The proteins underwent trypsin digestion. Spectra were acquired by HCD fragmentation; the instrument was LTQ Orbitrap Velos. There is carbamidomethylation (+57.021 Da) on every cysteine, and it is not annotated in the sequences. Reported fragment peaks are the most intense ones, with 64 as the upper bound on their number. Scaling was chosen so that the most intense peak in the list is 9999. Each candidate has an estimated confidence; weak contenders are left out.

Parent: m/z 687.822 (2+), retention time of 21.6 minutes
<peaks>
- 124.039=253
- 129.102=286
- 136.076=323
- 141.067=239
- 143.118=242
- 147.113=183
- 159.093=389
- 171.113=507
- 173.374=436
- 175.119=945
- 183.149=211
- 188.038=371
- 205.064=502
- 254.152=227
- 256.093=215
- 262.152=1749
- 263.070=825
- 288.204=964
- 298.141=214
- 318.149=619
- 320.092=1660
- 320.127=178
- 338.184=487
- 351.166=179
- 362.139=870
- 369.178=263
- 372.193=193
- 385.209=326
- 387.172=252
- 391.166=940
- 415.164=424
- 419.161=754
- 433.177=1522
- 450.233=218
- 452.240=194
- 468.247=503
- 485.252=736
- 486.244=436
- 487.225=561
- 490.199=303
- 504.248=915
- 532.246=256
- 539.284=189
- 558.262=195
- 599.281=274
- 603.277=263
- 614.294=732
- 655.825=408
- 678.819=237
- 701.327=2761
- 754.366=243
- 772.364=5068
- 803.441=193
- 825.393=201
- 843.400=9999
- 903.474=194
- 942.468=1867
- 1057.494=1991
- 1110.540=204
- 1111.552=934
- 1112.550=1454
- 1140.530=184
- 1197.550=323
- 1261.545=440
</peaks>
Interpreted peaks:
* 175.119 = y(1)
* 338.184 = y(2)
* 485.252 = y(3)
* 614.294 = y(4)
* 701.327 = y(5)
* 772.364 = y(6)
* 843.400 = y(7)
* 942.468 = y(8)
* 1057.494 = y(9)
* 1261.545 = y(11)
* 171.113 = b(2)
* 318.149 = b(3)
* 433.177 = b(4)
* 532.246 = b(5)
* 603.277 = b(6)
* 825.393 = y(7)-H2O
* 1140.530 = y(10)-CH4SO
* 1197.550 = y(11)-CH4SO
* 254.152 = b(3)-CH4SO
* 369.178 = b(4)-CH4SO
* 415.164 = b(4)-H2O
* 468.247 = b(5)-CH4SO
* 539.284 = b(6)-CH4SO
* 143.118 = a(2)
* 504.248 = a(5)
* 655.825 = precursor-CH4SO(2+)
* 678.819 = precursor-H2O(2+)
* 205.064 = int(GM(+15.99))
* 263.070 = int(M(+15.99)D)
* 320.092 = int(GM(+15.99)D)
* 362.139 = int(M(+15.99)DV)
* 419.161 = int(GM(+15.99)DV)
* 136.076 = imm Y
Rank 1: IGM(+15.99)DVAASEFYR
Posterior probability: 99%
Other contenders: -
Mods: oxidation on M3
Elemental formula: C60H91N15O20S
Monoisotopic mass: 1373.6286 Da
Share of listed intensity explained: 74%
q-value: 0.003
Specificity: one end was not made by the enzyme
Order taken from the database: none